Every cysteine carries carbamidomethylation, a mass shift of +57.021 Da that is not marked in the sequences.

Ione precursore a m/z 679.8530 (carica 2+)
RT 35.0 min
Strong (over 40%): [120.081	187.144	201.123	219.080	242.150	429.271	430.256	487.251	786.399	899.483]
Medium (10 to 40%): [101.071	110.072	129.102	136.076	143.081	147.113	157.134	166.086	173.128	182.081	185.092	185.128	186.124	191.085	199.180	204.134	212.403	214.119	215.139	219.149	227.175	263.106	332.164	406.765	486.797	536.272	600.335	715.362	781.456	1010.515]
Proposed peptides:
1) SMLQLADLPADGK | very high
Mods: none
Molecular formula: C58H99N15O20S
Theoretical neutral mass: 1357.6912 Da
Mass error: +0.2 ppm
Explained intensity: 41%
Bond coverage: 9 of 12
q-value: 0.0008
Source protein: DNA-directed RNA polymerase subunit beta (rpoB, O86094)
Location: 1223-1235
Taxon: Legionella pneumophila
Observed mass: 1357.691 Da
Order not shown by the fragments: S1-M2, P9-D11
Ions assigned: y1 = 147.113 | y2 = 204.134 | y5 = 487.251 | y6 = 600.335 | y7 = 715.362 | y8 = 786.399 | y9 = 899.483 | b2 = 219.080 | b3 = 332.164 | y1-18 = 129.102 | y2-18 = 186.124 | y10-17 = 1010.515 | a2 = 191.085 | imm(Q) = 101.071

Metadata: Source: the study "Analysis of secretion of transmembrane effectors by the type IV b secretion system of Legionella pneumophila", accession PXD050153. Biological source: Legionella pneumophila. Protease: trypsin. Setup: Q Exactive, HCD.